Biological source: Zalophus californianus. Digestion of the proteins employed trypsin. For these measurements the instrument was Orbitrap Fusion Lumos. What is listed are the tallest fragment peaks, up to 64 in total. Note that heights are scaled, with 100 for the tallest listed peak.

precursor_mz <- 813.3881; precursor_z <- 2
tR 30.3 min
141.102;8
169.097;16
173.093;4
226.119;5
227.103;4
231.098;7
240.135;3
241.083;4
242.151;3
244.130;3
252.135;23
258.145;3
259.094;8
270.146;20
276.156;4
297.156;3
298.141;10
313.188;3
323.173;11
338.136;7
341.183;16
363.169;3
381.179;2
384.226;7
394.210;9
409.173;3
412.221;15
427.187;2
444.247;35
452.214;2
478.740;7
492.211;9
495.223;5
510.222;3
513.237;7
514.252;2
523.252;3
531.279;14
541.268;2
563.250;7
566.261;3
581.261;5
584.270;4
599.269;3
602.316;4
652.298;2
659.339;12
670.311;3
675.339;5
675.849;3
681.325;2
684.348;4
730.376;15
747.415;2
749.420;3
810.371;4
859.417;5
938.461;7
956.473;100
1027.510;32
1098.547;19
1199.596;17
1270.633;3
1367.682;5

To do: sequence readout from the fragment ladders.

The precursor has m/z 813.3881 and charge 2+, which gives a neutral mass of 1624.762 Da.

y ladder, starting at 19.018 for water plus a proton, read from the C-terminus:
y2 276.156: +257.138 = tentatively E + K, or R + T, order unknown
y4 444.247: +168.091 = tentatively A + P, order unknown
y5 531.279: +87.032 = S
y6 602.316: +71.037 = A
y7 659.339: +57.023 = G
y8 730.376: +71.037 = A
y9 859.417: +129.041 = E
y10 956.473: +97.056 = P
y11 1027.510: +71.037 = A
y12 1098.547: +71.037 = A
y13 1199.596: +101.049 = T
y14 1270.633: +71.037 = A
y15 1367.682: +97.049 = P
Step from the last y ion to MH+: 258.09 = possibly E + E

Series: b; read from: N-terminus; start: a proton (1.007):
b2 259.094: +258.087 = possibly E + E
b4 427.187: +168.093 = tentatively A + P, order unknown
b6 599.269: +172.082 = tentatively A + T, order unknown
b7 670.311: +71.042 = A

What the steps support is <gap 258.087>PATAAPEAGAS<gap 168.091><gap 257.138>; they leave the rest open.

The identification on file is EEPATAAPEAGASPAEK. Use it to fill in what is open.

Gap 258.087 -> EE (258.085)
Gap 168.091 -> PA (168.090)
Gap 257.138 -> EK (257.138)
Calculated mass 1624.758 Da; observed 1624.762 Da.

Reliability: 0.99
Peak identities:
mz,ion
276.156,y2
444.247,y4
531.279,y5
602.316,y6
659.339,y7
730.376,y8
859.417,y9
956.473,y10
478.740,y10++
1027.510,y11
1098.547,y12
1199.596,y13
1270.633,y14
1367.682,y15
684.348,y15++
259.094,b2
427.187,b4
599.269,b6
670.311,b7
258.145,y2-H2O
938.461,y10-H2O
541.268,y12-NH3++
675.339,y15-H2O++
241.083,b2-H2O
338.136,b3-H2O
409.173,b4-H2O
510.222,b5-H2O
581.261,b6-H2O
652.298,b7-H2O
231.098,a2
141.102,int PA-CO
169.097,int PA
173.093,int AT
226.119,int ATA-H2O
227.103,int EP
240.135,int AAP
244.130,int ATA
252.135,int PAT-H2O
270.146,int PAT
298.141,int EPA
341.183,int PATA
412.221,int PATAA